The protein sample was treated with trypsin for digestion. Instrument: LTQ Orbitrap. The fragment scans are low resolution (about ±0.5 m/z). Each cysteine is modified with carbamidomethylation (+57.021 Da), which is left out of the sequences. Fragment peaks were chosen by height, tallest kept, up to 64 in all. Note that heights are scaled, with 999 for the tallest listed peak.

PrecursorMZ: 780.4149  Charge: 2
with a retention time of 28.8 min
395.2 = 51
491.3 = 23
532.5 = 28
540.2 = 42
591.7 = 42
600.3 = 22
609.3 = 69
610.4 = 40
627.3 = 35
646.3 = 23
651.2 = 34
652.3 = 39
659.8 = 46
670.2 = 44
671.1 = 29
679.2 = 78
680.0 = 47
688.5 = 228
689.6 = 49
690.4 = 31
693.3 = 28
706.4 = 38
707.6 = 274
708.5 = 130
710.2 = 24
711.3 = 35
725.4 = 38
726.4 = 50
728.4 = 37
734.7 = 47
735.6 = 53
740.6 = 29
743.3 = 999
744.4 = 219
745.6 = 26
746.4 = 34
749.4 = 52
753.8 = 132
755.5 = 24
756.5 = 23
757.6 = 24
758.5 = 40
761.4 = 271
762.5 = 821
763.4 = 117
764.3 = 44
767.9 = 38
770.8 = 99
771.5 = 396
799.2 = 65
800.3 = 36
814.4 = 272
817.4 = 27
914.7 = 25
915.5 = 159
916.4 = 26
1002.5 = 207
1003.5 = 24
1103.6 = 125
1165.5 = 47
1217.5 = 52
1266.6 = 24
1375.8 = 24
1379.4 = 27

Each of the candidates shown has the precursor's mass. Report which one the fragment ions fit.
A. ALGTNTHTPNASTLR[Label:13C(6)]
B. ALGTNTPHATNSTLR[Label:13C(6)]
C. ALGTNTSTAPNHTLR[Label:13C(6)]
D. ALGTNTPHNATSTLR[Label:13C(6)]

ALGTNTSTAPNHTLR[Label:13C(6)], option C.

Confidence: secure, 99%
Assignments: 395.2 = y3 | 540.2 = b6-H2O | 609.3 = y11^2 | 627.3 = b7-H2O | 646.3 = y5 | 659.8 = y12^2 | 688.5 = y13^2 | 725.4 = y6-H2O | 726.4 = y6-NH3 | 728.4 = b8-H2O | 743.3 = y6 | 744.4 = y6 13C | 746.4 = b8 | 771.5 = parent-H2O^2 | 814.4 = y7 | 817.4 = b9 | 915.5 = y8 | 916.4 = y8 13C | 1002.5 = y9 | 1003.5 = y9 13C | 1103.6 = y10 | 1165.5 = b12 | 1266.6 = b13 | 1375.8 = y13